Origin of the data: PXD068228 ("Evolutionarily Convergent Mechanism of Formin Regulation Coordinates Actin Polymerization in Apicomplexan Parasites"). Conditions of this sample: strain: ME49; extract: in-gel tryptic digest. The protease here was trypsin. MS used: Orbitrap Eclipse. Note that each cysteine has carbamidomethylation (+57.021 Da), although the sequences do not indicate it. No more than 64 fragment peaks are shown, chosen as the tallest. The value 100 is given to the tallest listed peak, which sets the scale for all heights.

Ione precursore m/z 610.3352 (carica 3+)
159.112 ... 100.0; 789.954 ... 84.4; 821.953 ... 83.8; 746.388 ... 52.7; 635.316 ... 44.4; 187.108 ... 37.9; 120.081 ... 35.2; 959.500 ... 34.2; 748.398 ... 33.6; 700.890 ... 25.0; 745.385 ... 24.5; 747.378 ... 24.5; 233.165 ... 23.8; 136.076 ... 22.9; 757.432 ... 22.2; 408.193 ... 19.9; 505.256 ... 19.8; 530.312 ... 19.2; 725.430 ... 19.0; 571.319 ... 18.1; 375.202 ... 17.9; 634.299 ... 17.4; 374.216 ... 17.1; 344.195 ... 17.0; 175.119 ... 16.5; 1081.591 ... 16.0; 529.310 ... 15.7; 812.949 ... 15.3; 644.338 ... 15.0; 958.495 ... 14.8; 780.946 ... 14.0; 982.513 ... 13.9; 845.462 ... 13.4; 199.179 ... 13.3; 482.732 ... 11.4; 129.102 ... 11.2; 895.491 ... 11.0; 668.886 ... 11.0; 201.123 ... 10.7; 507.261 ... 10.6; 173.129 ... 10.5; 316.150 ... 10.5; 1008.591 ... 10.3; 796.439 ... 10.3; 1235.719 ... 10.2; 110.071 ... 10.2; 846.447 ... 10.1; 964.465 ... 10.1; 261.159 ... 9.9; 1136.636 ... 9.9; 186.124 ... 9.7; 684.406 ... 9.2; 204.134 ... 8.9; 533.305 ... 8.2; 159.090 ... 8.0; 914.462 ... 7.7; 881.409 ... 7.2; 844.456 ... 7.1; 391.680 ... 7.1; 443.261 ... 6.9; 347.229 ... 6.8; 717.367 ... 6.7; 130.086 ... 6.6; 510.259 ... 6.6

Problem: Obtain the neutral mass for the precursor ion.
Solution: By the relation M = (m/z − 1.00728) × 3, M is 1827.984 Da.

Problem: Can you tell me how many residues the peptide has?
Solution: It has 18 residues.

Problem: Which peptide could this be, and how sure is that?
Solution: SVELTRPQAVLGAVGM[+15.9949]GK
Reliability: 99%

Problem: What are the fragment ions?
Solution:
204.134 y2
408.193 y4
507.261 y5
635.316 y7
748.398 y8
700.890 y14++
757.432 y15++
821.953 y16++
187.108 b2
316.150 b3
982.513 b9
1081.591 b10
129.102 y1-H2O
130.086 y1-NH3
186.124 y2-H2O
344.195 y4-CH4SO
443.261 y5-CH4SO
571.319 y7-CH4SO
684.406 y8-CH4SO
1235.719 y13-CH4SO
668.886 y14-CH4SO++
725.430 y15-CH4SO++
789.954 y16-CH4SO++
812.949 y16-H2O++
159.112 a2

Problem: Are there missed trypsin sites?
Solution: No, none.

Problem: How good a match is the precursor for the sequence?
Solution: The calculated m/z comes out at 610.3365, for an error of -2.1 ppm.